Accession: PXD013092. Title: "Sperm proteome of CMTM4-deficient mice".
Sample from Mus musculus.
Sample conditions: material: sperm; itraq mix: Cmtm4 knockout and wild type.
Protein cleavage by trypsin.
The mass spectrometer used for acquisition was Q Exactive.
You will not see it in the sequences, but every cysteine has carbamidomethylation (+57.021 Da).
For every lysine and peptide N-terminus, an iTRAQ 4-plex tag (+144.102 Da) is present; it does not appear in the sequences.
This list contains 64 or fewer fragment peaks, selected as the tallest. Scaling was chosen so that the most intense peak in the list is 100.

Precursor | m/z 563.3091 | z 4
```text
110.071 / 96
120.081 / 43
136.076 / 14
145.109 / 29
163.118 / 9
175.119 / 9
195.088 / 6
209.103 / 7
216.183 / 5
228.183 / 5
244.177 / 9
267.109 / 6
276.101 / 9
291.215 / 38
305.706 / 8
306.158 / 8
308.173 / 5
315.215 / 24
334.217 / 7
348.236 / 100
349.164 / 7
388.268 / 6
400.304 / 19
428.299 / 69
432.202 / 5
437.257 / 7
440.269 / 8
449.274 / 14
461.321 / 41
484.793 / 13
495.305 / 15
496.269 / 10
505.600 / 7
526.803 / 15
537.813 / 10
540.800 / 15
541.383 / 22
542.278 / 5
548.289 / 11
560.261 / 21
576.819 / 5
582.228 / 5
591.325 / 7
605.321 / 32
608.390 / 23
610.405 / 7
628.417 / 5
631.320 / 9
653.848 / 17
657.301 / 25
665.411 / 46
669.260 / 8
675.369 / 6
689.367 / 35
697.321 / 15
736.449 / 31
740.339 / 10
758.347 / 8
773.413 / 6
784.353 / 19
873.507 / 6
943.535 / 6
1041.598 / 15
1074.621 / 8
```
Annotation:
y1 291.22
y2 348.24
y3 461.32
y4 608.39
y5 665.41
y6 736.45
y7 873.51
y7 2+ 437.26
y9 1041.60
b1 244.18
b2 315.22
b3 428.30
b4 541.38
b5 628.42
b10 943.54
b11 2+ 540.80
b12 2+ 605.32
b13 2+ 653.85
b14 2+ 689.37
b15 3+ 505.60
b17 3+ 548.29
y10-H2O 2+ 576.82
b5-H2O 610.41
a1 216.18
a3 400.30
internal GH 195.09
internal AH 209.10
internal HE 267.11
internal PAH 306.16
imm H 110.07
imm F 120.08
whole tag 145.11
What it could be: {"VALLSGGGSGHEPAHAGFIGK": "99%"}
PTMs: only the fixed ones; Formula: C95[13C]6H160N28[15N]2O28; Intensity explained: 71%; Cleavages seen: 16 of 20; Protein: Triokinase/FMN cyclase (Tkfc, Q8VC30); Protein positions: 49-69; Organism: Mus musculus; Precursor neutral mass: 2249.207 Da; Order not shown by the fragments: G6-G10